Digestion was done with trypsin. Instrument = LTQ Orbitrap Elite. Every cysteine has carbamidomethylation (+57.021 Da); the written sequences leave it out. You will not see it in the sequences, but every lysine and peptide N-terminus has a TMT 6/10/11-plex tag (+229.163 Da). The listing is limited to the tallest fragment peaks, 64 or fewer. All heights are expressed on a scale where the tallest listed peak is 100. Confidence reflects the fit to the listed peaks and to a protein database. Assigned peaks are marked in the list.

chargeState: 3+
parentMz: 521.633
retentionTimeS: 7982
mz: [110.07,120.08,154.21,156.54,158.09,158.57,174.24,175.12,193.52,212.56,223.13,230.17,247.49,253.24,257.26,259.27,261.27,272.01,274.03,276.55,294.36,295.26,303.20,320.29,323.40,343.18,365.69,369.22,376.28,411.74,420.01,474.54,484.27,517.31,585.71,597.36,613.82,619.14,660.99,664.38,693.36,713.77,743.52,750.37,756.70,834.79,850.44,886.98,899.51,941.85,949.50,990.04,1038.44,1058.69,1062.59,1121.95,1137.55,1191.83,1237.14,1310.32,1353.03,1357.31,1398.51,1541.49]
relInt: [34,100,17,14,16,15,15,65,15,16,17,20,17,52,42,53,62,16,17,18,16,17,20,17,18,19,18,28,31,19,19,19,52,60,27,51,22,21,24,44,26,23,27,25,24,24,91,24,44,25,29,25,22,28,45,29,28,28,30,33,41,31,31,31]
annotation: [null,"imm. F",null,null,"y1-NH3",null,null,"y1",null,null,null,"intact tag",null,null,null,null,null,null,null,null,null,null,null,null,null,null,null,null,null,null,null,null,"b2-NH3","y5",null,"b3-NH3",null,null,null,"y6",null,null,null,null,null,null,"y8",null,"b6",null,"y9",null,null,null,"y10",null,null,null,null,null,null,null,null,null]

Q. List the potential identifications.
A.
#1 RDIVGEFSAALR: 99%

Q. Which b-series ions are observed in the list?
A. b6.

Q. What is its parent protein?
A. alpha-L-fucosidase (MGAL_10B020614, A0A8B6BNN3), residues 162 to 173.

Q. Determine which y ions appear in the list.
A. y1, y5, y6, y8, y9 and y10.

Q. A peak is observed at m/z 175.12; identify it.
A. Ion y1 is the peak at m/z 175.12: the last residue (R), charge 1+.